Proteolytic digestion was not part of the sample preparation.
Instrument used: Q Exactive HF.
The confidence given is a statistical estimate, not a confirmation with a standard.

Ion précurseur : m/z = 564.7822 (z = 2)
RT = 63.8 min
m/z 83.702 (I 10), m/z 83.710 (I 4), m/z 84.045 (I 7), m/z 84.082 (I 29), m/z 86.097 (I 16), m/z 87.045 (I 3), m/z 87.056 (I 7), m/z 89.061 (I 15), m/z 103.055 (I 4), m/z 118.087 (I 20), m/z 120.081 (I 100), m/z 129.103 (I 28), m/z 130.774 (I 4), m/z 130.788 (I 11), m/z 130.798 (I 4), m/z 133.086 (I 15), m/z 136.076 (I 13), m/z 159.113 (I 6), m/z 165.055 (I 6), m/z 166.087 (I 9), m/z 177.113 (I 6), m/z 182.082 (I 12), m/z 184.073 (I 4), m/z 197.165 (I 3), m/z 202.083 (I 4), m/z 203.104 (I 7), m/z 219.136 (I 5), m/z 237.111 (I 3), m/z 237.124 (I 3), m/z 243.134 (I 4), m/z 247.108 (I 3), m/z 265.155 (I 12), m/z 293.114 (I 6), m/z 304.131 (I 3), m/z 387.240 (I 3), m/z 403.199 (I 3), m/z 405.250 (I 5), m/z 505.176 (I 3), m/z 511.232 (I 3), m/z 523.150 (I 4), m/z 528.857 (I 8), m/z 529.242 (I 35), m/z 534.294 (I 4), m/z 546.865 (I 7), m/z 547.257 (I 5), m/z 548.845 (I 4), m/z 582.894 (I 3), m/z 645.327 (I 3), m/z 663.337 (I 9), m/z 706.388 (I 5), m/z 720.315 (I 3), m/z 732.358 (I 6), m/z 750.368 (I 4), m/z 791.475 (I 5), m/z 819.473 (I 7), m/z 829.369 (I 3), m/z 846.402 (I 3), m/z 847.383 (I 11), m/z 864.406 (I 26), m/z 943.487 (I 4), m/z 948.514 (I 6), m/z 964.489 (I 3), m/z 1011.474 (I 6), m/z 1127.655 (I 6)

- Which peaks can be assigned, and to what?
  118.087 is y1 +V; 265.155 is y2 +F; 405.250 is b3 +KYL; 534.294 is b4 +E; 663.337 is b5 +E; 750.368 is b6 +S; 864.406 is b7 +N; 1011.474 is b8 +F; 387.240 is b3-H2O; 645.327 is b5-H2O; 732.358 is b6-H2O; 846.402 is b7-H2O; 847.383 is b7-NH3; 184.073 is int(SN-H2O); 202.083 is int(SN); 243.134 is int(LE); 84.045 is imm. E-H2O; 84.082 is imm. K-NH3; 86.097 is imm. L/I; 87.056 is imm. N; 120.081 is imm. F; 136.076 is imm. Y

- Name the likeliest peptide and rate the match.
  1. KYLEESNFV [confident, 99%]

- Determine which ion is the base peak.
  m/z 120.081 is imm. F: the immonium ion of phenylalanine.